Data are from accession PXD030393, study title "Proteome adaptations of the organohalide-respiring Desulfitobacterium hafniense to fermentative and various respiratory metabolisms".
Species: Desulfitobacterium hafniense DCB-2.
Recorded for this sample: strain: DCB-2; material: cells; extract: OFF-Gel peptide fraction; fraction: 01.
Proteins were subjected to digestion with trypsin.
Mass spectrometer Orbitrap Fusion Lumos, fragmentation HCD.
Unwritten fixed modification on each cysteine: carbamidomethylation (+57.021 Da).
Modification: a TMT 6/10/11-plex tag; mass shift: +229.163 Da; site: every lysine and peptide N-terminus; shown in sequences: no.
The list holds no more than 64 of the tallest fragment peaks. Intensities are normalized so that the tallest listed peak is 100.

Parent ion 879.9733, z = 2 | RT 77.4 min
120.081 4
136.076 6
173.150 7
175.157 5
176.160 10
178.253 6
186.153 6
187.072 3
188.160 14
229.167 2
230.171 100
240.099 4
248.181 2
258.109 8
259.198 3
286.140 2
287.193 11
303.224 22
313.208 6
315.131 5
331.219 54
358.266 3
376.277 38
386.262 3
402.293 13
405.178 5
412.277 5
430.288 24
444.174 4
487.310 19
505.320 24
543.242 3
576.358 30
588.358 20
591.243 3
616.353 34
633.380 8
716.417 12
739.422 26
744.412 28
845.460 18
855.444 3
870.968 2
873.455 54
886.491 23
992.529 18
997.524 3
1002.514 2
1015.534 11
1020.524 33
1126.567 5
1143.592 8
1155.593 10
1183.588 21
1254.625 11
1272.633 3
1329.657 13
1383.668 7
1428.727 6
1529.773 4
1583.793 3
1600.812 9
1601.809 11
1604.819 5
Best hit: TVGEQEFYAEK, 0.99
PTMs: only the fixed ones; Monoisotopic mass: 1757.9242 Da; Mass error: +4.5 ppm; Explained intensity: 86%; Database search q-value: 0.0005; Measured neutral mass: 1757.932 Da; Specificity: one end was not made by the enzyme
Fragment annotation:
120.081 4 "F immonium"
136.076 6 "Y immonium"
173.150 7 "n/a"
175.157 5 "n/a"
176.160 10 "n/a"
178.253 6 "n/a"
186.153 6 "n/a"
187.072 3 "internal-GE"
188.160 14 "n/a"
229.167 2 "n/a"
230.171 100 "tag ion"
240.099 4 "internal-EQ-H2O"
248.181 2 "n/a"
258.109 8 "internal-EQ"
259.198 3 "n/a"
286.140 2 "internal-VGE"
287.193 11 "n/a"
303.224 22 "a1"
313.208 6 "n/a"
315.131 5 "internal-GEQ"
331.219 54 "b1"
358.266 3 "y1-H2O"
376.277 38 "y1"
386.262 3 "n/a"
402.293 13 "a2"
405.178 5 "internal-QEF"
412.277 5 "b2-H2O"
430.288 24 "b2"
444.174 4 "internal-GEQE"
487.310 19 "b3"
505.320 24 "y2"
543.242 3 "n/a"
576.358 30 "y3"
588.358 20 "a4"
591.243 3 "n/a"
616.353 34 "b4"
633.380 8 "n/a"
716.417 12 "a5"
739.422 26 "y4"
744.412 28 "b5"
845.460 18 "a6"
855.444 3 "b6-H2O"
870.968 2 "precursor-H2O++"
873.455 54 "b6"
886.491 23 "y5"
992.529 18 "a7"
997.524 3 "y6-H2O"
1002.514 2 "b7-H2O"
1015.534 11 "y6"
1020.524 33 "b7"
1126.567 5 "y7-NH3"
1143.592 8 "y7"
1155.593 10 "a8"
1183.588 21 "b8"
1254.625 11 "b9"
1272.633 3 "y8"
1329.657 13 "y9"
1383.668 7 "b10"
1428.727 6 "y10"
1529.773 4 "n/a"
1583.793 3 "n/a"
1600.812 9 "n/a"
1601.809 11 "n/a"
1604.819 5 "n/a"